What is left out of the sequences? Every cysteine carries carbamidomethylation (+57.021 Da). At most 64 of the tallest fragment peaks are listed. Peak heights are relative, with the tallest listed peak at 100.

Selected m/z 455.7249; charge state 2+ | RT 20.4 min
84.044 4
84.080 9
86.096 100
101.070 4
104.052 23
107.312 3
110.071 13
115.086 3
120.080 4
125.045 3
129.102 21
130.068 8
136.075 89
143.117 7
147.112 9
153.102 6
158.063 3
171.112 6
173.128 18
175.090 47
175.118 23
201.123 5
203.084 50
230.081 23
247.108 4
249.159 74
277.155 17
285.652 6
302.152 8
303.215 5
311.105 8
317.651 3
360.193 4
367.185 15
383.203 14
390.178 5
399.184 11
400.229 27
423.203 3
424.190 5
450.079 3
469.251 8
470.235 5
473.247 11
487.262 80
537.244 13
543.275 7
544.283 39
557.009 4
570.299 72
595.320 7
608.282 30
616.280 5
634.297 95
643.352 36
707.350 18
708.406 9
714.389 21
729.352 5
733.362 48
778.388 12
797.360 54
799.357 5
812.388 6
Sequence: IYM(+15.99)SPQR, 99%
Mods: oxidation on M3; Calculated monoisotopic mass: 909.4378 Da; Precursor mass error: -2.8 ppm; Backbone bonds with an ion: 5 of 6; Neutral mass: 909.435 Da; Residues the ladder does not order: P5-Q6
Fragment assignments:
84.044 4 immonium Q-NH3
84.080 9 none
86.096 100 immonium L/I
101.070 4 immonium Q
104.052 23 immonium M
107.312 3 none
110.071 13 none
115.086 3 none
120.080 4 none
125.045 3 none
129.102 21 none
130.068 8 none
136.075 89 immonium Y
143.117 7 none
147.112 9 none
153.102 6 none
158.063 3 none
171.112 6 none
173.128 18 none
175.090 47 none
175.118 23 y1
201.123 5 none
203.084 50 none
230.081 23 none
247.108 4 none
249.159 74 a2
277.155 17 b2
285.652 6 y5-CH4SO^2
302.152 8 none
303.215 5 none
311.105 8 YM(+15.99) internal
317.651 3 y5^2
360.193 4 b3-CH4SO
367.185 15 y6-CH4SO^2
383.203 14 y3-NH3
390.178 5 y6-H2O^2
399.184 11 y6^2
400.229 27 y3
423.203 3 none
424.190 5 b3
450.079 3 none
469.251 8 y4-H2O
470.235 5 y4-NH3
473.247 11 none
487.262 80 y4
537.244 13 none
543.275 7 none
544.283 39 none
557.009 4 none
570.299 72 y5-CH4SO
595.320 7 none
608.282 30 none
616.280 5 y5-H2O
634.297 95 y5
643.352 36 none
707.350 18 none
708.406 9 none
714.389 21 none
729.352 5 none
733.362 48 y6-CH4SO
778.388 12 none
797.360 54 y6
799.357 5 none
812.388 6 none
Probable second peptide in the scan: MAVANTM(+15.99)R (2+, m/z 455.22): 203.084 is b2, 302.152 is b3, 423.203 is y3, 537.244 is y4, 608.282 is y5, 707.350 is y6, 778.388 is y7

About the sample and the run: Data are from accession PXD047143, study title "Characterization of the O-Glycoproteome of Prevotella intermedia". Organism: Prevotella intermedia ATCC 25611 = DSM 20706. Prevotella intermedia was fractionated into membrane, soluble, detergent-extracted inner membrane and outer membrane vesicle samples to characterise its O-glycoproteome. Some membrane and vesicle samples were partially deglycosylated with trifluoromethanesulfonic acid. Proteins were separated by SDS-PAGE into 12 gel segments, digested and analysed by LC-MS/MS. Conditions of this sample: strain: ATCC 25611. Peptides were generated by digestion with trypsin. MS instrument: Orbitrap Fusion Lumos.